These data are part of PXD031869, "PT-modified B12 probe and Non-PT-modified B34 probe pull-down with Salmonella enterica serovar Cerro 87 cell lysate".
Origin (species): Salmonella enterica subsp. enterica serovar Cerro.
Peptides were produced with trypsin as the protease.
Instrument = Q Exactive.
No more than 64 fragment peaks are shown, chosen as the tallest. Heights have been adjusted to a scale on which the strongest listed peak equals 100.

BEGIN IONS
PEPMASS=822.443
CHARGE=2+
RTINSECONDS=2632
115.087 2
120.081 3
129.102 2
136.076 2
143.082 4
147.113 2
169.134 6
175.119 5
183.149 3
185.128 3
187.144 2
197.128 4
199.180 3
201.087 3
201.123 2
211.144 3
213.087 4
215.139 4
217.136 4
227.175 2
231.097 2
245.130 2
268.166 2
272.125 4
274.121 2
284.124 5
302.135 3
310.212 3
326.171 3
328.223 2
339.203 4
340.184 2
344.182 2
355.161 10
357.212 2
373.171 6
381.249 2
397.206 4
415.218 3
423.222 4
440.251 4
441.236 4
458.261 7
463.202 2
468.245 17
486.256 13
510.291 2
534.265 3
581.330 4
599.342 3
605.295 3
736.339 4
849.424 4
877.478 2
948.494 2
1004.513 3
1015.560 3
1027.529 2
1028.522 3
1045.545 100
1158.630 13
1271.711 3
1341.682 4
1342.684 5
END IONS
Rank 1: AAETLIPVIMAGGTGSR
Probability: 99%
Modifications: none; Backbone bonds with an ion: 11 of 16; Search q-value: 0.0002; From protein: mannose-1-phosphate guanylyltransferase (C3N96_21835, A0A5W7MT54)
Fragment annotation:
- y1 +R, 175.12
- y6, 534.27
- y7 +A, 605.30
- y8 +M, 736.34
- y9 +I, 849.42
- y10 +V, 948.49
- y11 +P, 1045.55
- y12 +I, 1158.63
- y13 +L, 1271.71
- b2 +AA, 143.08
- b3 +E, 272.13
- b4 +T, 373.17
- b5 +L, 486.26
- b6 +I, 599.34
- y11-H2O, 1027.53
- y11-NH3, 1028.52
- b4-H2O, 355.16
- b5-H2O, 468.25
- b6-H2O, 581.33
- a2, 115.09
- a5, 458.26
- internal-PV-CO, 169.13
- internal-IP-CO, 183.15
- internal-TL-CO, 187.14
- internal-PV, 197.13
- internal-LI-CO, 199.18
- internal-AE, 201.09
- internal-IP, 211.14
- internal-ET-H2O, 213.09
- internal-TL, 215.14
- internal-IM-CO, 217.14
- internal-LI, 227.18
- internal-ET, 231.10
- internal-IM, 245.13
- internal-AET-H2O, 284.12
- internal-AET, 302.14
- internal-IPV, 310.21
- internal-ETL-H2O, 326.17
- internal-TLI, 328.22
- internal-ETL, 344.18
- internal-AETL, 415.22